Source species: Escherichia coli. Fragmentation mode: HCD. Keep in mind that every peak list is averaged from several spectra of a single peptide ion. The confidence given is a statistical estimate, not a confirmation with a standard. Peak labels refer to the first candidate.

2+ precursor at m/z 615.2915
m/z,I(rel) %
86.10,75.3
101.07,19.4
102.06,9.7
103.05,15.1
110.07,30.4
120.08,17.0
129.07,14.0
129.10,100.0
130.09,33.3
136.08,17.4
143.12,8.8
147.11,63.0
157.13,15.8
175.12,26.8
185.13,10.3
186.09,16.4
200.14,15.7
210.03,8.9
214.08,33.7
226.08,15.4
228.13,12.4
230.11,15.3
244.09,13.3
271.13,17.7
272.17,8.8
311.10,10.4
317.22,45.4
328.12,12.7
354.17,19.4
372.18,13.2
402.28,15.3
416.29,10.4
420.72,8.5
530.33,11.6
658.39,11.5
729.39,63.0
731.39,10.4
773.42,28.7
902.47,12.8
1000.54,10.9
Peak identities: {"y_1 +K": 147.11, "y_3 +GI": 317.22, "y_4 +V": 416.29, "y_5 +N": 530.33, "y_6 +Q": 658.39, "y_7 +D": 773.42, "y_8 +E": 902.47, "b_2 +[Formyl]-GQ": 214.08, "b_3 +N": 328.12, "y_1-H2O": 129.10, "y_1-NH3": 130.09, "b_3-NH3": 311.10, "a_2": 186.09, "internal NE-H2O": 226.08, "internal NE": 244.09, "imm L/I": 86.10, "imm Q": 101.07, "imm E": 102.06}
Proposed peptides:
- [Formyl]-GQNEDQNVGIK, confident
Modified residues: formylation on the N-terminus
Formula: C49H80N16O21
Theoretical neutral mass: 1228.5684 Da
Share of listed intensity explained: 58%
Bond coverage: 8 of 10
Taxon: Escherichia coli